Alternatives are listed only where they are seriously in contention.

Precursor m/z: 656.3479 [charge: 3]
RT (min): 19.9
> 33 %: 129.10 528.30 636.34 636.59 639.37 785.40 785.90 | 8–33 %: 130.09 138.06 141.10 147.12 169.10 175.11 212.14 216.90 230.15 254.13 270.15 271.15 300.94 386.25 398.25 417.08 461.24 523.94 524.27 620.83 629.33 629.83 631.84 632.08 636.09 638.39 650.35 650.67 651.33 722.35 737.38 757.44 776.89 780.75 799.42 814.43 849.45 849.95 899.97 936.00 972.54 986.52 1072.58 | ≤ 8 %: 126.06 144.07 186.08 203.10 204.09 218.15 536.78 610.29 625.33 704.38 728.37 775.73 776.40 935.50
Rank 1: PATKPSQGQSNNTNRPAAK
How sure: 0.99
Close rivals: none
Modifications: none; Molecular formula: C80H135N29O29; Calculated monoisotopic mass: 1965.9980 Da; Precursor mass error: +12.1 ppm; Organism: Carnobacterium maltaromaticum; Precursor neutral mass: 1966.022 Da; Residues the ladder does not order: P5-Q7, G8-Q9, S10-N12, T13-R15, P16-A17
Peak annotations: 129.10 y1-H2O | 130.09 y1-NH3 | 141.10 a2 | 147.12 y1 | 169.10 b2 | 218.15 y2 | 270.15 b3 | 386.25 y4 | 398.25 b4 | 536.78 y10^2 | 629.33 y12^2 | 629.83 y12^2+i | 639.37 y6-NH3 | 650.35 prec-H2O^3 | 650.67 prec-NH3^3 | 728.37 y14-NH3^2 | 757.44 y7 | 776.40 y15-H2O^2 | 776.89 y15-NH3^2 | 785.40 y15^2 | 785.90 y15^2+i | 849.45 y16^2 | 849.95 y16^2+i | 899.97 y17^2 | 935.50 y18^2 | 936.00 y18^2+i

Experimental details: The sample: material: bacterial cells; medium: meat simulation medium; time: exponential growth phase. The sample was digested using trypsin. The peptide ions were fragmented by HCD; the mass spectrometer was Q Exactive HF-X.